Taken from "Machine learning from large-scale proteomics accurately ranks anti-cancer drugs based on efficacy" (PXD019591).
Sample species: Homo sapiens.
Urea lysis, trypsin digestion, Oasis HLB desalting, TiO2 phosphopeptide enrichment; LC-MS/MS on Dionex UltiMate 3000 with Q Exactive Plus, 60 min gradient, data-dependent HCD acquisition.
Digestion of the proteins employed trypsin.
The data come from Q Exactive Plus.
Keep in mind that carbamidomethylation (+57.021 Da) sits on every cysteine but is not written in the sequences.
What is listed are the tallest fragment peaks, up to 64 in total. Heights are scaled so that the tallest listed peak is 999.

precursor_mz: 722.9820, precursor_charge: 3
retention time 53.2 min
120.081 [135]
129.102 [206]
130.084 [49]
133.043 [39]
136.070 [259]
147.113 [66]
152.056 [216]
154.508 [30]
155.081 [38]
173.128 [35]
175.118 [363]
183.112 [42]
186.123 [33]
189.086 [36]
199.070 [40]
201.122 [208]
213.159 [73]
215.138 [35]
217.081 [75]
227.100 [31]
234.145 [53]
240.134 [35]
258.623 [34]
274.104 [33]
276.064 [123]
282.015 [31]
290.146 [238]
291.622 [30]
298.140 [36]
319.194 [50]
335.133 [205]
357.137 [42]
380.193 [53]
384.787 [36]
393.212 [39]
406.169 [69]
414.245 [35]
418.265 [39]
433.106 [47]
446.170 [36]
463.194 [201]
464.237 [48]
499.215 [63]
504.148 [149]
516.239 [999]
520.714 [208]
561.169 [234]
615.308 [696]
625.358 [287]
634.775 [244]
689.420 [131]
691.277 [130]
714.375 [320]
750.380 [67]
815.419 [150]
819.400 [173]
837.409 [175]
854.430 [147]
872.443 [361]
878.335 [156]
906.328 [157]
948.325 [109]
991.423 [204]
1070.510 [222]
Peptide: QPS(+79.97)GAGLCDISEGTVVPEDR
Confidence: fairly high
PTMs: phosphorylation on S3
Elemental formula: C85H140N25O37PS
Monoisotopic mass: 2165.9300 Da
Precursor mass error: -2.7 ppm
Explained intensity: 56%
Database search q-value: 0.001
From protein: Syntaxin-binding protein 5 (STXBP5, Q5T5C0)
Location: 690-709
Species: Homo sapiens
Residues whose order the peaks leave open: Q1-L7, C8-E12, P17-E18
Annotated peaks:
mz,ion
175.118,y1
290.146,y2
516.239,y4
258.623,y4 2+
615.308,y5
714.375,y6
815.419,y7
872.443,y8
691.277,b7
499.215,y4-NH3
854.430,y8-H2O
1070.510,y10-H2O
433.106,b4-NH3
504.148,b5-NH3
561.169,b6-NH3
948.325,b9-H2O
173.128,IS-CO internal
183.112,IS-H2O internal
189.086,SE-CO internal
199.070,SE-H2O internal
201.122,IS internal
217.081,SE internal
227.100,PE internal
274.104,SEG internal
276.064,CD internal
446.170,GLCD internal
133.043,immonium C(cam)